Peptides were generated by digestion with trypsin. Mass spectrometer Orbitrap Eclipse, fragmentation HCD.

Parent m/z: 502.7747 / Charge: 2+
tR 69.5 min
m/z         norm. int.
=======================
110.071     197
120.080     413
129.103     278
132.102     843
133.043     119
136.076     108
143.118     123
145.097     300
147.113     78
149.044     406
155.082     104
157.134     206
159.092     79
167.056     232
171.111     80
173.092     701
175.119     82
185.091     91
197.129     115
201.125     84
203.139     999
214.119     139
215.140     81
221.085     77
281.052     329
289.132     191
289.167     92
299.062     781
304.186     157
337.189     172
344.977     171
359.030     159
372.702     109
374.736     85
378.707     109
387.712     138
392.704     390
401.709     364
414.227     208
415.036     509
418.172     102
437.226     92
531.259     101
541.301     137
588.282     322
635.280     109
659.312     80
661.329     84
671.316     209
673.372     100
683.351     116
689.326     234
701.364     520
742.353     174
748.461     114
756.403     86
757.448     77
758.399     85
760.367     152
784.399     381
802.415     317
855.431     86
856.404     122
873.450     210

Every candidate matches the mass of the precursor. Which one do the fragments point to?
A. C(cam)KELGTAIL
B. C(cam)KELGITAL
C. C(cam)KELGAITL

Candidate B. The number of matched b and y ions is 9 for A, 12 for B and 8 for C.

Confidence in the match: very high, 99%
Identified fragments: 132.102 y1, 133.043 a1, 203.139 y2, 289.132 b2, 304.186 y3, 392.704 b7-H2O²⁺, 401.709 b7²⁺, 418.172 b3, 437.226 b8²⁺, 531.259 b4, 588.282 b5, 673.372 a6, 683.351 b6-H2O, 701.364 b6, 784.399 b7-H2O, 802.415 b7, 855.431 b8-H2O, 873.450 b8